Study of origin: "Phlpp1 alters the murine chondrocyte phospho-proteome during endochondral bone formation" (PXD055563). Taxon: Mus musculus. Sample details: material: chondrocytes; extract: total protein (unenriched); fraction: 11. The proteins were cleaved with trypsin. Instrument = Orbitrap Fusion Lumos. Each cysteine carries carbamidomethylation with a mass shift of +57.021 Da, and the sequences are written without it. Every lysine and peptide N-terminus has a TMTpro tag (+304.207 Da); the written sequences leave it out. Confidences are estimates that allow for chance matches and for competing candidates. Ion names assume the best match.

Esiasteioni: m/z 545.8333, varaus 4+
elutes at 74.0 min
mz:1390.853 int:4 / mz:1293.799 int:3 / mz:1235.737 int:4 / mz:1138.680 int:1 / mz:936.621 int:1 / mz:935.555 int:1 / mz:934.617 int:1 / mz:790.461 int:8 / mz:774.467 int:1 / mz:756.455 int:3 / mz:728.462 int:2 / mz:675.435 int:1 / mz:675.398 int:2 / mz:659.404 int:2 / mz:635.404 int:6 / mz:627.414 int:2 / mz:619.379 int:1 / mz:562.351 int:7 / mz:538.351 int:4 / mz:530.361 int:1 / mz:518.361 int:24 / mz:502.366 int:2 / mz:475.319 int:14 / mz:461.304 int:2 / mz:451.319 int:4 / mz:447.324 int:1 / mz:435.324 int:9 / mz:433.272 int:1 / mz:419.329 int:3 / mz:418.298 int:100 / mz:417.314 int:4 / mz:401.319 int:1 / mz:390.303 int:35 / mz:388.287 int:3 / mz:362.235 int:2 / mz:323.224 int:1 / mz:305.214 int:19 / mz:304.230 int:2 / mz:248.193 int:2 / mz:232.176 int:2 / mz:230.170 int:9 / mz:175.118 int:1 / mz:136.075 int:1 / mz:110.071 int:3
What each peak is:
305.214  intact tag
362.235  b(1)
447.324  a(2)
451.319  y(1)
475.319  b(2)
538.351  y(2)
562.351  b(3)
635.404  y(3)
675.435  b(4)
790.461  b(5)
1293.799  y(6)
1390.853  y(7)
Rank 1: GLSLDPPKEPSK
Assignment confidence: 99%
Modified residues: only the fixed ones | Calculated monoisotopic mass: 2179.3034 Da | Precursor mass error: +0.3 ppm | Protein match: Multivesicular body subunit 12A (Mvb12a, Q78HU3) | Protein's organism: Mus musculus | Measured neutral mass: 2179.304 Da | Residues whose order the peaks leave open: P7-E9